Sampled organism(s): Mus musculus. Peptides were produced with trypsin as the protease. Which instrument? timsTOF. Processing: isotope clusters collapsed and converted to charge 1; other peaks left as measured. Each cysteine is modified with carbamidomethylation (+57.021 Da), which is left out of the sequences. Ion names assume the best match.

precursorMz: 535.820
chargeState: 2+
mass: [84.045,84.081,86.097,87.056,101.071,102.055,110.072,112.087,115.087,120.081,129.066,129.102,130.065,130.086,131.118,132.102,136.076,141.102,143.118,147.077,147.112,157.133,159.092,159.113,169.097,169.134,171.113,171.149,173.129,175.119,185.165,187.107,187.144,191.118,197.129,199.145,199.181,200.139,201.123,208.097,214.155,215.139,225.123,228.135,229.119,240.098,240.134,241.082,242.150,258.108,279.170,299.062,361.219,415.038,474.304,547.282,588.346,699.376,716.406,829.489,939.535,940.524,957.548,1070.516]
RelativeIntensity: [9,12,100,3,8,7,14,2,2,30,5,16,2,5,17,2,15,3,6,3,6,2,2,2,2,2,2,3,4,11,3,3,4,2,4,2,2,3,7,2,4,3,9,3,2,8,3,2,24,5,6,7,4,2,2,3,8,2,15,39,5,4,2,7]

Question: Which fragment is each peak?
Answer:
86.097: imm L/I
829.489: y7
242.150: b2
716.406: y6
175.119: y1
84.045: imm Q-NH3
225.123: b2-NH3
588.346: y5
101.071: imm Q
201.123: int(LS)
939.535: y8-H2O
940.524: y8-NH3
173.129: int(LS-CO)
361.219: y3
214.155: a2
228.135: int(NL)
87.056: imm N
200.139: int(NL-CO)
187.107: int(SV)
169.097: int(SV-H2O)
159.113: int(SV-CO)
699.376: y6-NH3
474.304: y4
957.548: y8
112.087: imm R-NH3

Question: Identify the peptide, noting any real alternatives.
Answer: {"IQIQNLSVR": "99%"}